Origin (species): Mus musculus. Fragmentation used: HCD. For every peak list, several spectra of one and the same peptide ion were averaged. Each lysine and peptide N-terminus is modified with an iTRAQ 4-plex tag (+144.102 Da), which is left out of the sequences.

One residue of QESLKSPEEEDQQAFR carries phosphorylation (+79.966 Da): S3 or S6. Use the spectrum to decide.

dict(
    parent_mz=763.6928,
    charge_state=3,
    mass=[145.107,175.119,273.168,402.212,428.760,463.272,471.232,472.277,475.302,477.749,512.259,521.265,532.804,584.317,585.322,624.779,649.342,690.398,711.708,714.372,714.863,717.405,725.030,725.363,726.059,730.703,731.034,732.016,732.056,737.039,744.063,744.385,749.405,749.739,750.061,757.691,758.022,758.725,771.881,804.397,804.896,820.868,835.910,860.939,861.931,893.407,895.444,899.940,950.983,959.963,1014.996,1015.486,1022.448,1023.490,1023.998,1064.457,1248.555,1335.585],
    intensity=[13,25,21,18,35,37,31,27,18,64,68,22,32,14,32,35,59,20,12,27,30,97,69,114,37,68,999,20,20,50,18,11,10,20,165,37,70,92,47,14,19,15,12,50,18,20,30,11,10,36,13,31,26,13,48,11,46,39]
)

The site is S3: QES(+79.97)LKSPEEEDQQAFR. S3 accounts for b5++ at 477.749, y13++ at 860.939 and y11 at 1335.585, which S6 cannot do.

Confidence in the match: 99%
Assigned peaks:
145.107: cleaved tag
175.119: y1
273.168: b1
402.212: b2
428.760: b5-H3PO4++
471.232: b3-H3PO4
472.277: b6-H3PO4++
477.749: b5++
512.259: b6-H2O++
584.317: b4-H3PO4
585.322: b8-H3PO4++
624.779: y10++
649.342: y5
714.372: b10-H3PO4++
714.863: b10-H3PO4++ isotope
731.034: precursor-H3PO4+++
757.691: precursor-H2O+++
758.022: precursor-NH3+++
771.881: b11-H3PO4++
804.397: y12++
804.896: y12++ isotope
820.868: b11++
835.910: b12-H3PO4++
860.939: y13++
893.407: y7
895.444: y14-H3PO4++
899.940: b13-H3PO4++
959.963: y15-H3PO4++
1022.448: y8
1248.555: y10
1335.585: y11